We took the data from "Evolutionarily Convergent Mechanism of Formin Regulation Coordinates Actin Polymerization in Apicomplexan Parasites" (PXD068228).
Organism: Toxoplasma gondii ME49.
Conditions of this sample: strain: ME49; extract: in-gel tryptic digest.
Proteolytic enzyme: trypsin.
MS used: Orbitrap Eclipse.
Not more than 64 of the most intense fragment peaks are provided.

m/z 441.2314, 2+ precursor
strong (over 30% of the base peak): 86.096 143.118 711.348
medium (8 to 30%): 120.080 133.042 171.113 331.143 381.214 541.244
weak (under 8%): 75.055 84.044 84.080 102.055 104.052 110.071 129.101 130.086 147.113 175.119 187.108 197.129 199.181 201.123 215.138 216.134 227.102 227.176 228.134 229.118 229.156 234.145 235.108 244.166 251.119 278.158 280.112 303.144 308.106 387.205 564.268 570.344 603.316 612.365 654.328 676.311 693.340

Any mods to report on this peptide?
Yes. Reportable: carbamidomethylation on C5.

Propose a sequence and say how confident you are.
#1 GIGLC[Carbamidomethyl]FSK | almost certain, 99%

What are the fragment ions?
84.080 (Imm-K-17), 86.096 (Imm-L/I), 120.080 (Imm-F), 129.101 (y(1)-18), 130.086 (y(1)-17), 133.042 (Imm-C(cam)), 143.118 (a(2)), 147.113 (y(1)), 171.113 (b(2)), 216.134 (y(2)-18), 228.134 (b(3)), 234.145 (y(2)), 235.108 (internal FS), 280.112 (internal C[Carbamidomethyl]F-28), 308.106 (internal C[Carbamidomethyl]F), 331.143 (internal GLC[Carbamidomethyl]), 381.214 (y(3)), 541.244 (y(4)), 654.328 (y(5)), 693.340 (y(6)-18), 711.348 (y(6))

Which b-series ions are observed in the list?
b2 and b3.

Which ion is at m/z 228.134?
The annotation at m/z 228.134 is b(3), which stands for the first 3 residues (GIG), charge 1+.